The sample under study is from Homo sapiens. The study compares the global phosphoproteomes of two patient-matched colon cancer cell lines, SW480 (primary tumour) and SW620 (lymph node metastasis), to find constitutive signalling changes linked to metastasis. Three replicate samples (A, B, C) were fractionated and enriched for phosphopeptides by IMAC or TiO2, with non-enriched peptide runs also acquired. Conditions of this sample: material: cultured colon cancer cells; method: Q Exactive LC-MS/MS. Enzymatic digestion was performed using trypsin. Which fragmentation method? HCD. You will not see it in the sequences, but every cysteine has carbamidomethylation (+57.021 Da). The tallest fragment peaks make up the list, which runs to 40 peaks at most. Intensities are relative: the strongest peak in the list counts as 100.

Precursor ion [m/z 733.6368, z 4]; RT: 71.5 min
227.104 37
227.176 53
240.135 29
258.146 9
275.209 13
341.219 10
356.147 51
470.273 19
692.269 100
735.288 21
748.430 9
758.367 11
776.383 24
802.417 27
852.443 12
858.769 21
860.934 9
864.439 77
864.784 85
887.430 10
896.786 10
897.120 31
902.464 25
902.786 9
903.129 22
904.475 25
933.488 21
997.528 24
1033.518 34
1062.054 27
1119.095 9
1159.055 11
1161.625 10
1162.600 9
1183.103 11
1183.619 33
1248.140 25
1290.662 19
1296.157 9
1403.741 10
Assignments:
227.10 internal PE
227.18 b2
240.14 internal EK-H2O
258.15 internal EK
275.21 y2
341.22 b3
356.15 internal PEE
758.37 y6-H2O
776.38 y6
802.42 y13^2
864.44 y21^3
902.46 y22^3
904.48 y7
933.49 y15^2
997.53 y16^2
1033.52 y8
1062.05 y17^2
1161.63 y9
1183.10 y19^2
1290.66 y10
1296.16 y21^2
1403.74 y11
Plausible peptides:
  ILNPEEIEKYVAEIEKEKEENEKK: 0.99
PTMs: none
Elemental formula: C129H211N31O46
Bonds covered: 14 of 23
Protein match: Proteasome subunit alpha type-7 (PSMA7, O14818)
Location: 219-242
Measured neutral mass: 2930.518 Da
Stretches of unproven order: P4-E5, E6-I7, Y10-V11, A12-E13, E19-E22